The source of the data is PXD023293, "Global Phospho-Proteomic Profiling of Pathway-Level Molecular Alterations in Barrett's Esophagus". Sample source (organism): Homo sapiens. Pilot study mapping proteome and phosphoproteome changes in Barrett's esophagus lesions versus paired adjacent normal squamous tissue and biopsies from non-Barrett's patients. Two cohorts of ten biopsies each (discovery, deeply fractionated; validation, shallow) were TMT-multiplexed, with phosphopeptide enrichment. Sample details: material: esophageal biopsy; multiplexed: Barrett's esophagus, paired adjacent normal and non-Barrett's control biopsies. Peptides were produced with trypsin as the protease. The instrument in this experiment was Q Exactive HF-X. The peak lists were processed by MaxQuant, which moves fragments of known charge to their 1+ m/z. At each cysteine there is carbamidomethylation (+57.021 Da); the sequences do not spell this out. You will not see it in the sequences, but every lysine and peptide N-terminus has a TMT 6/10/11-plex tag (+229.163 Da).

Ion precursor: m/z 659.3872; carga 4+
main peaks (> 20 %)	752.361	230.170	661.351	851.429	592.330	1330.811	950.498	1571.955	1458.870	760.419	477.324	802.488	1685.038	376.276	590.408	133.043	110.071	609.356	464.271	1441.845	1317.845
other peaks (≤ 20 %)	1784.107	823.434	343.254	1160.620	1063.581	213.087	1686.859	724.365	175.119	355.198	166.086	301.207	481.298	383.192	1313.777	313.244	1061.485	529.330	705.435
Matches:
- AYQCVVLLQGKNPDITK (firm)
Chemical formula: C110[13C]12H203N26[15N]3O32S | Theoretical neutral mass: 2633.5183 Da | Intensity explained: 74% | Protein: Arginine--tRNA ligase, cytoplasmic (RARS1, P54136) | Residues: 290-306 | Organism: Homo sapiens | Precursor neutral mass: 2633.520 Da | Order not shown by the fragments: G10-N12
Assigned peaks:
- b4, 752.361
- whole tag, 230.170
- b5, 851.429
- b3, 592.330
- y8, 1330.811
- b6, 950.498
- y10, 1571.955
- y9, 1458.870
- y2, 477.324
- y5, 802.488
- y11, 1685.038
- y1, 376.276
- y3, 590.408
- immonium C(cam), 133.043
- b2, 464.271
- y9-NH3, 1441.845
- y12, 1784.107
- a5, 823.434
- b7, 1063.581
- internal-PD, 213.087
- a4, 724.365
- b1, 301.207
- y8-NH3, 1313.777
- internal-GKN, 529.330
- y4, 705.435